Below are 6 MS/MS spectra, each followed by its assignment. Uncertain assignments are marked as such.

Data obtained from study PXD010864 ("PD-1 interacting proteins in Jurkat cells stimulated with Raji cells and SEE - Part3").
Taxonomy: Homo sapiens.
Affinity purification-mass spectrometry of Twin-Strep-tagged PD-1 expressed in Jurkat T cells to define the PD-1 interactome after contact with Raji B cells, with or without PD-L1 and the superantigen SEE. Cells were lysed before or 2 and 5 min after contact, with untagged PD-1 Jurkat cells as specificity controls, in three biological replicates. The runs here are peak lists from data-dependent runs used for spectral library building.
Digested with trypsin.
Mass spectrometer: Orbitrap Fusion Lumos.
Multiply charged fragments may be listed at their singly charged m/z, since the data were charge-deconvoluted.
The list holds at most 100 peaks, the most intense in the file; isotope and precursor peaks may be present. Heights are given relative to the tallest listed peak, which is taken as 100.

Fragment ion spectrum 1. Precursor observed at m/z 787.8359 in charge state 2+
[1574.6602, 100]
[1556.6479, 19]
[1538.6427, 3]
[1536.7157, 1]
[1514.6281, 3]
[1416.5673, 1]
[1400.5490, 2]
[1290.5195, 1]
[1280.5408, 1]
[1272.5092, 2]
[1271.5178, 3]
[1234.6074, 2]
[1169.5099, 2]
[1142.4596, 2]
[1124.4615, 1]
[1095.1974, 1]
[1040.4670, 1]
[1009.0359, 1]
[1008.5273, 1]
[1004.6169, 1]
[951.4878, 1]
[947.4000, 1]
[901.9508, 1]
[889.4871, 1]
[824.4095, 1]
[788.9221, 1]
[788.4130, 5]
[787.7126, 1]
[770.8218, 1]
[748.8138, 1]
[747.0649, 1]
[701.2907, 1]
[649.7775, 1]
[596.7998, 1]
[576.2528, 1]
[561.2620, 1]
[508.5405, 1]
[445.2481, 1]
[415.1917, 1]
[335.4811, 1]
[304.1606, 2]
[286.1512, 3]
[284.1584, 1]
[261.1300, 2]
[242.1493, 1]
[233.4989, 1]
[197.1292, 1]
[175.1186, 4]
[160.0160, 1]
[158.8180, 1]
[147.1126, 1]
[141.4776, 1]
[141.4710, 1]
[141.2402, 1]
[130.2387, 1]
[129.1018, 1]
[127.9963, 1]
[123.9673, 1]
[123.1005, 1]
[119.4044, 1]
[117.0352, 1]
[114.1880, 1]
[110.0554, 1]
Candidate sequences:
1. FEEEIKAEQEER + a calcium ion in place of two protons (+37.947 Da) (site open), probability 0.40
Fragment annotation: 175.1186 (y1), 304.1606 (y2), 561.2620 (y4), 1040.4670 (y8), 1169.5099 (y9), 649.7775 (y10²⁺), 1142.4596 (b9), 1271.5178 (b10), 1400.5490 (b11), 286.1512 (y2-H2O), 415.1917 (y3-H2O), 576.2528 (y9-H2O²⁺), 1280.5408 (y10-H2O), 1124.4615 (b9-H2O), 1574.6602 (prec)

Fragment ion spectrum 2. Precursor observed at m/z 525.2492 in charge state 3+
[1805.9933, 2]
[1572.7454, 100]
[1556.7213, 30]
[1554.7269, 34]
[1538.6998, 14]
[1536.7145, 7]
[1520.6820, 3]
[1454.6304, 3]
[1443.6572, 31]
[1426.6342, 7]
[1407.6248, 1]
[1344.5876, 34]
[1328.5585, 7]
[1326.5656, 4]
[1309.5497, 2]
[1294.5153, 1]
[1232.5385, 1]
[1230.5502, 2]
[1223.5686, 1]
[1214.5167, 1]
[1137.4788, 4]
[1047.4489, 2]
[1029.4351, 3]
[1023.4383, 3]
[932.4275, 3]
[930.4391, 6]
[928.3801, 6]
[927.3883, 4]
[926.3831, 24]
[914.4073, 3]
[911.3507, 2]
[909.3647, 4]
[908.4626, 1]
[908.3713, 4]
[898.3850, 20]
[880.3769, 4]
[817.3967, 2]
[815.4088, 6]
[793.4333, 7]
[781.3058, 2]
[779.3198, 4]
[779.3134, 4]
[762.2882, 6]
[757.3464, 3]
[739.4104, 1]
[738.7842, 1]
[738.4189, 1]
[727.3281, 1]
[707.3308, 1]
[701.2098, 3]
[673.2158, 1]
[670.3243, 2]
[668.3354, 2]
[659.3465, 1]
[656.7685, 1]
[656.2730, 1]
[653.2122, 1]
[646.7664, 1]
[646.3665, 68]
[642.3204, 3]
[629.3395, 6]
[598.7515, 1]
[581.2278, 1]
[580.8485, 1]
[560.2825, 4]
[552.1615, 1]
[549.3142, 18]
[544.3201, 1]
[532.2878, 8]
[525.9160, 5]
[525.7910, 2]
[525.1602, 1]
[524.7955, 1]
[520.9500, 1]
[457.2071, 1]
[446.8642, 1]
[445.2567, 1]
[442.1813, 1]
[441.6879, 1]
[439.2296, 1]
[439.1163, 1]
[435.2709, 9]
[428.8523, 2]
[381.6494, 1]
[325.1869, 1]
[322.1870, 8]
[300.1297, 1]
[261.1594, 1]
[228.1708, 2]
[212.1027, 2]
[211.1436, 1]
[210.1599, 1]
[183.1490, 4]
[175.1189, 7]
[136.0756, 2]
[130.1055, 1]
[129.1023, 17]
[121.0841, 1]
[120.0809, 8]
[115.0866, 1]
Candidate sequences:
1. KVNNADDFPNLFR plus an aluminium ion in place of three protons (+23.958 Da), site not determined, probability 0.90
Taxon: Homo sapiens
Fragment annotation: 175.1189 (y1), 322.1870 (y2), 435.2709 (y3), 549.3142 (y4), 646.3665 (y5), 793.4333 (y6), 932.4275 (y7), 1047.4489 (y8), 1232.5385 (y10), 228.1708 (b2), 642.3204 (b6), 781.3058 (b7), 928.3801 (b8), 532.2878 (y4-NH3), 629.3395 (y5-NH3), 914.4073 (y7-H2O), 1029.4351 (y8-H2O), 1214.5167 (y10-H2O), 1328.5585 (y11-H2O), 210.1599 (b2-H2O), 211.1436 (b2-NH3), 325.1869 (b3-NH3), 439.2296 (b4-NH3), 911.3507 (b8-NH3), 300.1297 (int NNA), 120.0809 (imm. F), 121.0841 (imm. F+i)

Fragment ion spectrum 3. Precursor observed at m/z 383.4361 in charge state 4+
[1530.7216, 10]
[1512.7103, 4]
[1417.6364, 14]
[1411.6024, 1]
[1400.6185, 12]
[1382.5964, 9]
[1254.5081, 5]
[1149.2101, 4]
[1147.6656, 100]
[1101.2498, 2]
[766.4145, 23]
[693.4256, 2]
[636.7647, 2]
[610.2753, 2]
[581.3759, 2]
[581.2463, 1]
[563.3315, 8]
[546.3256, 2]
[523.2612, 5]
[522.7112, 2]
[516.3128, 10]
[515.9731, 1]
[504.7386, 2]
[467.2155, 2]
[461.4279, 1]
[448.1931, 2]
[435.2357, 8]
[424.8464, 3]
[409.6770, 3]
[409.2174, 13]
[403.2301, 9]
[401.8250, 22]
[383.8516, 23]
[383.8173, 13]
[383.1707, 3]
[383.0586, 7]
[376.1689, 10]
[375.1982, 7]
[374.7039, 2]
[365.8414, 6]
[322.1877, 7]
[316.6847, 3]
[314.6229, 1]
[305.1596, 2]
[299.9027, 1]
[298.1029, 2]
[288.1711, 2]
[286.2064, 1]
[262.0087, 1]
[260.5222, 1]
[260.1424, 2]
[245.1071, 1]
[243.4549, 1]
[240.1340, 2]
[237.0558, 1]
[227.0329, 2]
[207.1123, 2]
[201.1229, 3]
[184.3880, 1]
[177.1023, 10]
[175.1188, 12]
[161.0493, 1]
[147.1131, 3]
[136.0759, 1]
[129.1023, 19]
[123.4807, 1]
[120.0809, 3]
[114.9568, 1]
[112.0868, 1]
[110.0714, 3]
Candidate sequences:
1. LKQVEDEKNSFR plus a calcium ion in place of two protons (+37.947 Da), site not determined, probability 0.90
Taxon: Homo sapiens
Fragment annotation: 175.1188 (y1), 322.1877 (y2), 409.2174 (y3), 523.2612 (y4), 581.2463 (y9²⁺), 1417.6364 (y11), 376.1689 (b6²⁺), 504.7386 (b8²⁺), 305.1596 (y2-NH3), 522.7112 (y8-H2O²⁺), 636.7647 (y10-NH3²⁺), 1400.6185 (y11-NH3), 1530.7216 (prec), 112.0868 (imm. R-NH3), 120.0809 (imm. F)

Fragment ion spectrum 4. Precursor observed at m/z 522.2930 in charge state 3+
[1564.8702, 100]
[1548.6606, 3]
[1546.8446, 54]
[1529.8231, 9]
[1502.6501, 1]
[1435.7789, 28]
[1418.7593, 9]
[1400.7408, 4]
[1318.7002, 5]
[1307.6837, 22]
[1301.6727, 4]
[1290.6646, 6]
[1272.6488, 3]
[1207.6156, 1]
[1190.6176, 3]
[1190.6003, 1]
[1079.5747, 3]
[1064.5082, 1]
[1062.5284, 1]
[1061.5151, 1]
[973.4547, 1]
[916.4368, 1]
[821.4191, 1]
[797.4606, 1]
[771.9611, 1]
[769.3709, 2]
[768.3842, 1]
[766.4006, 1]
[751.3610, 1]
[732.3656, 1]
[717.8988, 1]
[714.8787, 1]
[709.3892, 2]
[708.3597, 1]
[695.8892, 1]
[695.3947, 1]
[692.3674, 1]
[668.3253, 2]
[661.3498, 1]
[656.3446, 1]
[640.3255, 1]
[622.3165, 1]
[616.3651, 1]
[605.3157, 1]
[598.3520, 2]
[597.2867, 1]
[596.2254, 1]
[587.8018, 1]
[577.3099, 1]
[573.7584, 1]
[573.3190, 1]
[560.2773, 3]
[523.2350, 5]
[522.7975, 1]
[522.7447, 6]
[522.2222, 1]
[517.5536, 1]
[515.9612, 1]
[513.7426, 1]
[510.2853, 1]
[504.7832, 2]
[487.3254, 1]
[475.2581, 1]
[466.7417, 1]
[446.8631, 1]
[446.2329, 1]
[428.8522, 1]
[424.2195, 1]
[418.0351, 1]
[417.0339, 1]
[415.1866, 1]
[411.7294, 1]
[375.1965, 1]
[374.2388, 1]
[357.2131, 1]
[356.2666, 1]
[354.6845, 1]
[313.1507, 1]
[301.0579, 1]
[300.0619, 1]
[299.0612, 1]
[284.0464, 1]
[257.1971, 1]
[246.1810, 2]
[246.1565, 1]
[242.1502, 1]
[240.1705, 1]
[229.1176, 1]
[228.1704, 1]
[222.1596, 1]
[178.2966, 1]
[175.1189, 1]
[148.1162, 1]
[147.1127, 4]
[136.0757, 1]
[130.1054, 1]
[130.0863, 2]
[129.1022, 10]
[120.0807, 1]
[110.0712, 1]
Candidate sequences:
1. KKVEAQLQELQVK + an aluminium ion in place of three protons (+23.958 Da) (site open), probability 0.40
Fragment annotation: 147.1127 (y1), 246.1810 (y2), 374.2388 (y3), 487.3254 (y4), 616.3651 (y5), 605.3157 (y10²⁺), 257.1971 (b2), 129.1022 (b2²⁺), 356.2666 (b3), 708.3597 (b6), 354.6845 (b6²⁺), 475.2581 (b8²⁺), 1418.7593 (b12), 130.0863 (y1-NH3), 228.1704 (y2-H2O), 357.2131 (y3-NH3), 598.3520 (y5-H2O), 1290.6646 (y11-H2O), 240.1705 (b2-NH3), 466.7417 (b8-NH3²⁺), 1061.5151 (b9-NH3), 587.8018 (b10-NH3²⁺), 1301.6727 (b11-H2O), 1400.7408 (b12-H2O), 1564.8702 (prec), 148.1162 (y1+i)

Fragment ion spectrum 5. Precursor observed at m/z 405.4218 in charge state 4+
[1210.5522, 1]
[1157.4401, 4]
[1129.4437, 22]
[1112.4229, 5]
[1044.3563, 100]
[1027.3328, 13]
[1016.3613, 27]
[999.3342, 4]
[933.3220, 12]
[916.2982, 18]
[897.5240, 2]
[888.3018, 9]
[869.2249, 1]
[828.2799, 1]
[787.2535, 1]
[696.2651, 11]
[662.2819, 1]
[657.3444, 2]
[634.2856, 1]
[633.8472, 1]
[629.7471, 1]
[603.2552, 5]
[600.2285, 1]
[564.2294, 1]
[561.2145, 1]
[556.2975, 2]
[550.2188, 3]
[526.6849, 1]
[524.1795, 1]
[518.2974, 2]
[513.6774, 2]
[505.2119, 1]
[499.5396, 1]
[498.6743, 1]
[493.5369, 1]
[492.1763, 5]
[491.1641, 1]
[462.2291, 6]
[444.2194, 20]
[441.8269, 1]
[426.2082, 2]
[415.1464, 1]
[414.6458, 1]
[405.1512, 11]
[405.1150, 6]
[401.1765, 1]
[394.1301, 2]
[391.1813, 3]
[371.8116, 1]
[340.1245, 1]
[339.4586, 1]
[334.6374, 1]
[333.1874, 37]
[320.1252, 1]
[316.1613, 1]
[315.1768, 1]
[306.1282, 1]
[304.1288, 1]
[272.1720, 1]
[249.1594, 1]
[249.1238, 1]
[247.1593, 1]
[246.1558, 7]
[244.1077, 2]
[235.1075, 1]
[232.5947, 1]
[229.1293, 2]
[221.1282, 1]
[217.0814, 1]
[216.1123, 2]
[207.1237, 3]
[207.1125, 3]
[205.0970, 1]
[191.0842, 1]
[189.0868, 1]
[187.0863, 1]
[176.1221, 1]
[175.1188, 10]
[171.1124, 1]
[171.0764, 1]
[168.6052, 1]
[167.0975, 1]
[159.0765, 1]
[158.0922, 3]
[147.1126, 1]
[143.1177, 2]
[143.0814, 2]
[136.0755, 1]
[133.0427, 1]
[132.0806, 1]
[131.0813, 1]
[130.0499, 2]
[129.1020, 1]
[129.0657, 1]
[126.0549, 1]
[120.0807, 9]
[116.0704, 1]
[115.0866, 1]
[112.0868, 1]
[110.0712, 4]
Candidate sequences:
1. SEQEFQEQLESAR with a calcium ion in place of two protons (+37.947 Da) (unlocalised), probability 0.90
Taxon: Homo sapiens
Fragment annotation: 175.1188 (y1), 246.1558 (y2), 333.1874 (y3), 167.0975 (y3²⁺), 462.2291 (y4), 217.0814 (b2), 787.2535 (b6), 916.2982 (b7), 1044.3563 (b8), 1157.4401 (b9), 158.0922 (y1-NH3), 229.1293 (y2-NH3), 315.1768 (y3-H2O), 316.1613 (y3-NH3), 444.2194 (y4-H2O), 1027.3328 (b8-NH3), 189.0868 (a2), 888.3018 (a7), 1016.3613 (a8), 1129.4437 (a9), 131.0813 (int SA-CO), 159.0765 (int SA), 112.0868 (imm. R-NH3), 120.0807 (imm. F), 176.1221 (y1+i), 247.1593 (y2+i)

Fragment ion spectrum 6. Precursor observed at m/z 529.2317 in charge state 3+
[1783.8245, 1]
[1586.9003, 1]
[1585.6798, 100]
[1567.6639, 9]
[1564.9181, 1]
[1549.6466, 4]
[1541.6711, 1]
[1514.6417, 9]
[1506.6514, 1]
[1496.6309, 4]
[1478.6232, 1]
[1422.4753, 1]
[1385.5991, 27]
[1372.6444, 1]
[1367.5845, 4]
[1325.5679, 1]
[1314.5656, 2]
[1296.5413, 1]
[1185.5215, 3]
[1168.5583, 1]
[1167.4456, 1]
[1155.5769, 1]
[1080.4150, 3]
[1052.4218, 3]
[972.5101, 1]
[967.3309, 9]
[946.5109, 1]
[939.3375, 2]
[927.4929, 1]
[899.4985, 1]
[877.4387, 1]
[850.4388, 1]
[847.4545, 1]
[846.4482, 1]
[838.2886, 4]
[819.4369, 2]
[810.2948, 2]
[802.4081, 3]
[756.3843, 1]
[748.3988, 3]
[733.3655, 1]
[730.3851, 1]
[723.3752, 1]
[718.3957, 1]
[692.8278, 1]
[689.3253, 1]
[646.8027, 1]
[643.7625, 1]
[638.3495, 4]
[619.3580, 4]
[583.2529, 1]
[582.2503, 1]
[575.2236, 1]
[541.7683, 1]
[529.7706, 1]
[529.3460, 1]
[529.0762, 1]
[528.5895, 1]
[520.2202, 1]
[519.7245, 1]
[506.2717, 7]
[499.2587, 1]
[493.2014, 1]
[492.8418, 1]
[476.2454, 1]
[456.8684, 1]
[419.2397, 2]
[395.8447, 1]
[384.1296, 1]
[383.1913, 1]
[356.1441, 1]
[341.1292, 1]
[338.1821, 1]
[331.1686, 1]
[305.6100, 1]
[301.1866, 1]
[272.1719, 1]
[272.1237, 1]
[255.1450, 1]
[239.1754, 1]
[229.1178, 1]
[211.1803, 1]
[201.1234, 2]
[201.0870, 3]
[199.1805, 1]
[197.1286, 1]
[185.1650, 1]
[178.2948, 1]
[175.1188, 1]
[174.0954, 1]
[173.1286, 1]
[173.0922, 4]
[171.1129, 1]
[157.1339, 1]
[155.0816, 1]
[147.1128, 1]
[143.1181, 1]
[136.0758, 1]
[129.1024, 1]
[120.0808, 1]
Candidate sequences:
1. AEAEAQAEELSFPR with a calcium ion in place of two protons (+37.947 Da) (unlocalised), probability 0.90
Taxon: Homo sapiens
Fragment annotation: 175.1188 (y1), 272.1719 (y2), 419.2397 (y3), 506.2717 (y4), 619.3580 (y5), 748.3988 (y6), 877.4387 (y7), 1314.5656 (y11), 1385.5991 (y12), 1514.6417 (y13), 201.0870 (b2), 272.1237 (b3), 838.2886 (b8), 967.3309 (b9), 1080.4150 (b10), 1167.4456 (b11), 255.1450 (y2-NH3), 730.3851 (y6-H2O), 1296.5413 (y11-H2O), 1367.5845 (y12-H2O), 1496.6309 (y13-H2O), 173.0922 (a2), 810.2948 (a8), 939.3375 (a9), 1052.4218 (a10), 1585.6798 (prec), 120.0808 (imm. F), 174.0954 (a2+i)